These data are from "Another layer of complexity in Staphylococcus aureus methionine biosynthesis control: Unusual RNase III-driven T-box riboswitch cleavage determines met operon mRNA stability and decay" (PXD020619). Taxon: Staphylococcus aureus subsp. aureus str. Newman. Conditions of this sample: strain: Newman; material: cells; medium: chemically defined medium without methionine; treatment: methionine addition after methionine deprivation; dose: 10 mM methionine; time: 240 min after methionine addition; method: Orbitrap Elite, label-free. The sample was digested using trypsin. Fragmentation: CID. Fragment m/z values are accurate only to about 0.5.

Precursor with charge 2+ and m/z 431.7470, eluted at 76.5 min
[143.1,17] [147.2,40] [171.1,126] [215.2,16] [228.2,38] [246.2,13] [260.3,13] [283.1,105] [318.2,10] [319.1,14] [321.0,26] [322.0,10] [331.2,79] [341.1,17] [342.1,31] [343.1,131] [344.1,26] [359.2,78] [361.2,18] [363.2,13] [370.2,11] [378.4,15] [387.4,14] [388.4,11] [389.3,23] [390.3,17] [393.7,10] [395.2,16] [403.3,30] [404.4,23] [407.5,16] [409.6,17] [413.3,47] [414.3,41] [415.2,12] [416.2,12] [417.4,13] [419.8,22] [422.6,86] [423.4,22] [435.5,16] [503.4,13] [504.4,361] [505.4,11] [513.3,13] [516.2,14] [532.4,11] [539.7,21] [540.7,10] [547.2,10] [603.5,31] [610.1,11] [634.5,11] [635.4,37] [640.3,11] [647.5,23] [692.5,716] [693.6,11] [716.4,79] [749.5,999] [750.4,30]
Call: IGGMPFLK 0.99
Modified residues: none
Elemental formula: C41H67N9O9S
Cleavages seen: 6 of 7
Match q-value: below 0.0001
Neutral mass: 861.479 Da
Order not fixed by the main ion series: P5-F6
Annotation: 749.5 -> y7; 692.5 -> y6; 504.4 -> y4; 171.1 -> b2; 422.6 -> prec-H2O++; 331.2 -> a4; 716.4 -> b7; 359.2 -> b4; 147.2 -> y1; 228.2 -> b3; 635.4 -> y5; 603.5 -> b6; 342.1 -> b4-NH3; 750.4 -> y7 isotope; 389.3 -> y3-H2O; 505.4 -> y4 isotope; 693.6 -> y6 isotope